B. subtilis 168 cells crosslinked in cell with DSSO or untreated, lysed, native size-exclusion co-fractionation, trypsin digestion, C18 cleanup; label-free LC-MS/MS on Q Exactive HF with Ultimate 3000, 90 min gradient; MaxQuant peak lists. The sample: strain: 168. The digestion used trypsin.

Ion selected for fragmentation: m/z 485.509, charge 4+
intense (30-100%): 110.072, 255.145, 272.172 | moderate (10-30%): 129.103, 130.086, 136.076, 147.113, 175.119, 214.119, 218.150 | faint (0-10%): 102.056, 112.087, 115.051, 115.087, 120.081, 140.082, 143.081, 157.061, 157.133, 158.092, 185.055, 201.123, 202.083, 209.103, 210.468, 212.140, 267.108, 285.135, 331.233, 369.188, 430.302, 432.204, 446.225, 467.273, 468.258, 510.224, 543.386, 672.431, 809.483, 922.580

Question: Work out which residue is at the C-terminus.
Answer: Residue: lysine (K).

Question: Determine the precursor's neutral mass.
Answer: The m/z less the proton mass (1.00728), all multiplied by 4, is 1938.007 Da.

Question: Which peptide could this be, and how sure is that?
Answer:
1. SNNEHGVAHAIHELVLAK (prob. 99%)

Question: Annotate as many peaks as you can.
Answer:
ion	m/z
E immonium	102.06
H immonium	110.07
y1-H2O	129.10
y1-NH3	130.09
y1	147.11
b2-NH3	185.06
y2-NH3	201.12
b2	202.08
y2	218.15
y3	331.23
y4	430.30
y5	543.39
y6	672.43
y7	809.48
y8	922.58

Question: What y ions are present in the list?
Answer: y1, y2, y3, y4, y5, y6, y7 and y8.

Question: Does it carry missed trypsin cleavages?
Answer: The peptide contains none.